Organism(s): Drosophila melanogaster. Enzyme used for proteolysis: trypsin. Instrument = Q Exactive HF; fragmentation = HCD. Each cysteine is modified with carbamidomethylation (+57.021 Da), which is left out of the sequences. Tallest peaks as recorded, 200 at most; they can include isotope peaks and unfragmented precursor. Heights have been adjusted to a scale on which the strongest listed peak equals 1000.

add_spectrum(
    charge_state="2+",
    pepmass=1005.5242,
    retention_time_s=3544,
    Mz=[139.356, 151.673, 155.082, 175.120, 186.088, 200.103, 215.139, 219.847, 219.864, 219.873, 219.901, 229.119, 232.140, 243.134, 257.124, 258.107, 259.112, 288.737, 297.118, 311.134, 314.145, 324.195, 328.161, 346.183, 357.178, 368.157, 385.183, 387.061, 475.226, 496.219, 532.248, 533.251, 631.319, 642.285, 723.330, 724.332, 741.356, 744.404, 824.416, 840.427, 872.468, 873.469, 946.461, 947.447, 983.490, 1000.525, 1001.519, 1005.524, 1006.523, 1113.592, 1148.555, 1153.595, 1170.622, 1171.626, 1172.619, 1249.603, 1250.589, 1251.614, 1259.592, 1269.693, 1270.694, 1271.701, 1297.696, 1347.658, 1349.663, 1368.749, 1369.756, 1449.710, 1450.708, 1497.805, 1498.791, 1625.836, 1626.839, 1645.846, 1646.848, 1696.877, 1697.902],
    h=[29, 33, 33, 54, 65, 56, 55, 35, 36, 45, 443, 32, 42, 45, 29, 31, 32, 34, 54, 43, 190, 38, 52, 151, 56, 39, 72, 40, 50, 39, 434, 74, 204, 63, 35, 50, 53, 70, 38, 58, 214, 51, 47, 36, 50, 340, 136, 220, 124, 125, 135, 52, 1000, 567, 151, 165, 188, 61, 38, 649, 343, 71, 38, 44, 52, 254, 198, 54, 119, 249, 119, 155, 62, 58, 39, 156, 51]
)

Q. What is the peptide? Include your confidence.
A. GQQAQQ[+0.9840]VVGIQQLVGENGR
Estimated probability: 0.95

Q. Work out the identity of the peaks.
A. y1 at 175.120, b2 at 186.088, QA internal at 200.103, Q[+0.9840]V internal at 229.119, y2 at 232.140, QQ internal at 257.124, QQ[+0.9840] internal at 258.107, b3-NH3 at 297.118, b3 at 314.145, QQA internal at 328.161, y3 at 346.183, QQ[+0.9840]V internal at 357.178, b4-NH3 at 368.157, b4 at 385.183, y4 at 475.226, b5-NH3 at 496.219, y5 at 532.248, y5 13C at 533.251, y6 at 631.319, b6 at 642.285, b7-H2O at 723.330, b7-NH3 at 724.332, b7 at 741.356, y7 at 744.404, b8 at 840.427, y8 at 872.468, y8 13C at 873.469, y9-NH3 at 983.490, y9 at 1000.525, y9 13C at 1001.519, parent²⁺ at 1005.524, y10 at 1113.592, y11-NH3 at 1153.595, y11 at 1170.622, y11 13C at 1171.626, y11 13C2 at 1172.619, b12-NH3 at 1249.603, y12 at 1269.693, y12 13C at 1270.694, y12 13C2 at 1271.701, y13 at 1368.749, y13 13C at 1369.756, y14 at 1497.805, y15 at 1625.836, y15 13C at 1626.839, y16 at 1696.877

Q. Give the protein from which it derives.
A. Fat-body protein 1 (Fbp1, Q04691), residues 927 to 945.

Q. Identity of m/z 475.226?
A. The ion at m/z 475.226 is y4, corresponding to the last 4 residues (ENGR), charge 1+.

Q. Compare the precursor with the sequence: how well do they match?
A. The error is +2.4 ppm relative to the theoretical m/z of 1005.5218.